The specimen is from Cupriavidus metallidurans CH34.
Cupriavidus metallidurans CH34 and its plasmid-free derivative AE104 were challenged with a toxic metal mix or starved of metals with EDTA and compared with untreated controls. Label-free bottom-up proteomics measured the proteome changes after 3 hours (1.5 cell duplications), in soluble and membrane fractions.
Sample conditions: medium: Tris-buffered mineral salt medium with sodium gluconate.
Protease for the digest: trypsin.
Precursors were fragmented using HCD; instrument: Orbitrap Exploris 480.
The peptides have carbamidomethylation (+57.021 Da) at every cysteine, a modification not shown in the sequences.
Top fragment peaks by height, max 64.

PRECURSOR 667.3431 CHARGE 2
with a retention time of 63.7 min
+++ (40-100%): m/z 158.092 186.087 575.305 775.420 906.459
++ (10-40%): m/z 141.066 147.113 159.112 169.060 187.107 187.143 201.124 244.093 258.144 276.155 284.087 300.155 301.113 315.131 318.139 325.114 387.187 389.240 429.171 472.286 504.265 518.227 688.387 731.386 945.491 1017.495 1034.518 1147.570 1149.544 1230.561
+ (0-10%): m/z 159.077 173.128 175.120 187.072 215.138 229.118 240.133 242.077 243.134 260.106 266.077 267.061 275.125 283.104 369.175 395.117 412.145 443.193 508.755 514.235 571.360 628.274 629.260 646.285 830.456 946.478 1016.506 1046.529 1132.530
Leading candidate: SVTTDVCVPISR
Assignment confidence: 0.99
Other possibilities: none
Calculated monoisotopic mass: 1332.6708 Da
Mass error: +0.7 ppm
Intensity explained: 21%
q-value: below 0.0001
Protein: D-lactate dehydrogenase (cytochrome) (dld, Q1LJ79)
Protein positions: 370-381
Taxon: Cupriavidus metallidurans
Precursor neutral mass: 1332.672 Da
Residues the ladder does not order: S1-V2, P9-S11
Ions assigned: 158.09 y1-NH3, 159.11 a2, 175.12 y1, 187.11 b2, 472.29 y4, 571.36 y5, 731.39 y6, 830.46 y7, 945.49 y8, 1046.53 y9, 1147.57 y10
Probably mixed in: NADQMSLADIEK, charge 2, m/z 667.82; its peaks: 147.11 y1, 186.09 b2, 276.16 y2, 301.11 b3, 389.24 y3, 429.17 b4, 504.27 y4, 575.31 y5, 688.39 y6, 775.42 y7, 906.46 y8, 1034.52 y9, 1149.54 y10